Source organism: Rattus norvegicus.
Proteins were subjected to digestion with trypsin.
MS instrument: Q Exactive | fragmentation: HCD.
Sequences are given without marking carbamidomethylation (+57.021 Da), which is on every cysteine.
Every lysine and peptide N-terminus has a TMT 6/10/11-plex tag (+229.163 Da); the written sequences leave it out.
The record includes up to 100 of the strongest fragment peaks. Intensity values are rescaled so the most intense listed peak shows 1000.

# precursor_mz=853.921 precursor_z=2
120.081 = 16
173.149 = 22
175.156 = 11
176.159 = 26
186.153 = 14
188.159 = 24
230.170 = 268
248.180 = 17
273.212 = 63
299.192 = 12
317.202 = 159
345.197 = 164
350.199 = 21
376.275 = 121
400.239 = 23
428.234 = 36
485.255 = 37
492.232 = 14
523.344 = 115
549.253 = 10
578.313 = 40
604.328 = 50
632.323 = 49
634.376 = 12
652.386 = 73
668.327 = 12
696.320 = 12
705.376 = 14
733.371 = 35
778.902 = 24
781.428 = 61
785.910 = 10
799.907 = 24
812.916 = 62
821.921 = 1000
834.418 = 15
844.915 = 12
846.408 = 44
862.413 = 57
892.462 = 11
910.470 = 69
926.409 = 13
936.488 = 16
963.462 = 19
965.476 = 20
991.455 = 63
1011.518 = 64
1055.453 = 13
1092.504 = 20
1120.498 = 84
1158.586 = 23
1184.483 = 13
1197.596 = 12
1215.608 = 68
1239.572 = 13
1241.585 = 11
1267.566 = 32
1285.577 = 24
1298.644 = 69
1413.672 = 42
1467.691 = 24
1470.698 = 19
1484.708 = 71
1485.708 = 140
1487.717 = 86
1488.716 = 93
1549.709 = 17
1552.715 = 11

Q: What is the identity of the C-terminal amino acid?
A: K = lysine.

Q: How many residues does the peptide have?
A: A total of 10 residues.

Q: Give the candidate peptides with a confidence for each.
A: DM[+15.9949]GFTEEEFK, high, 99%

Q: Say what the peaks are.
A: 821.921 = precursor-CH4SO^2, 230.170 = cleaved tag, 345.197 = b1, 317.202 = a1, 376.275 = y1, 523.344 = y2, 1120.498 = b8-CH4SO, 652.386 = y3, 1298.644 = y9-CH4SO, 910.470 = y5, 1215.608 = y8, 1011.518 = y6, 991.455 = b7-CH4SO, 781.428 = y4, 862.413 = b6-CH4SO, 632.323 = b4-CH4SO, 485.255 = b3-CH4SO, 428.234 = b2-CH4SO, 733.371 = b5-CH4SO, 1267.566 = b9-CH4SO, 1158.586 = y7, 120.081 = imm(F), 492.232 = b2, 926.409 = b6, 1055.453 = b7, 1197.596 = y8-H2O, 696.320 = b4, 668.327 = a4, 634.376 = y3-H2O, 844.915 = precursor-H2O^2, 892.462 = y5-H2O, 549.253 = b3

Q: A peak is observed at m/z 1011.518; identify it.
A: Assignment for m/z 1011.518: y6, i.e. the last 6 residues (TEEEFK), charge 1+.

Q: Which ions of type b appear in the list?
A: b1, b2, b3, b4, b6 and b7.